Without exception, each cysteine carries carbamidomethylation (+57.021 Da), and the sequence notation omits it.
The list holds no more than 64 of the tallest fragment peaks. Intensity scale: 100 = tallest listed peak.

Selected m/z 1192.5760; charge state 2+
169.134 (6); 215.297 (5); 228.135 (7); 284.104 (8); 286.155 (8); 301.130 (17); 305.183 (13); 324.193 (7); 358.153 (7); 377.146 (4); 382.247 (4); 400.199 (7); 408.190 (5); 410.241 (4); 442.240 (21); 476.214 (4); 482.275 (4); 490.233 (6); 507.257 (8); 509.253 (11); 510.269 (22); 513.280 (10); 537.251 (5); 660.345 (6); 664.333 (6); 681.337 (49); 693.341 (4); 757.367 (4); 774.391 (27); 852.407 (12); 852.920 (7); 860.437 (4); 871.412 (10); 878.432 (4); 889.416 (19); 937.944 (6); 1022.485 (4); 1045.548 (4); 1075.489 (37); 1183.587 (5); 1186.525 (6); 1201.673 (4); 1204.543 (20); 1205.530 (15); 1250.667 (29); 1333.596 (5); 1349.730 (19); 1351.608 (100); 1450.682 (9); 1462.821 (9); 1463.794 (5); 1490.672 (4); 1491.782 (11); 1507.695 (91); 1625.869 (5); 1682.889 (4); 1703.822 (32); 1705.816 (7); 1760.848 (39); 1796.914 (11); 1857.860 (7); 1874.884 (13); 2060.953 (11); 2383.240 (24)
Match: [-17.0265]-QIVWNGPVGVFEWDNFAHGTK
Reliability: very strong
Next best: none
Modified residues: cyclisation to pyroglutamate on the N-terminus
Monoisotopic mass: 2383.1386 Da
Precursor error: -0.5 ppm
Intensity explained: 73%
Cleavages seen: 15 of 20
Protein match: Phosphoglycerate kinase (pgk1, Q7ZV29)
Organism: Danio rerio
Neutral mass: 2383.137 Da
Residues the ladder does not order: Q1-V3, P7-V8, G19-K21
Assigned peaks: 1351.608 [y(11)], 1507.695 [y(13)], 681.337 [b(6)], 1760.848 [y(16)], 1075.489 [y(9)], 1703.822 [y(15)], 774.391 [y(7)], 510.269 [b(4)], 442.240 [y(4)], 1204.543 [y(10)], 889.416 [y(8)], 301.130 [int(WN)], 305.183 [y(3)], 1874.884 [y(17)], 852.407 [y(15)(2+)], 2060.953 [y(18)], 871.412 [y(8)-H2O], 513.280 [y(5)], 1450.682 [y(12)], 286.155 [int(VW)], 400.199 [int(VWN)], 1857.860 [y(17)-NH3], 324.193 [b(3)], 358.153 [int(WNG)], 937.944 [y(17)(2+)], 1186.525 [y(10)-H2O], 660.345 [y(6)], 1333.596 [y(11)-H2O], 1183.587 [precursor-H2O(2+)], 1022.485 [y(18)-NH3(2+)], 757.367 [y(7)-NH3], 860.437 [b(8)-NH3], 377.146 [int(DNF)], 482.275 [a(4)], 1490.672 [y(13)-NH3]

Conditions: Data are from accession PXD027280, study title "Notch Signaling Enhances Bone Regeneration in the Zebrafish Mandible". The sample derives from Danio rerio. Recorded for this sample: material: regenerating mandible tissue. The proteins had been digested by trypsin. For these measurements the instrument was Q Exactive HF. The peak lists were processed by MaxQuant, which moves fragments of known charge to their 1+ m/z.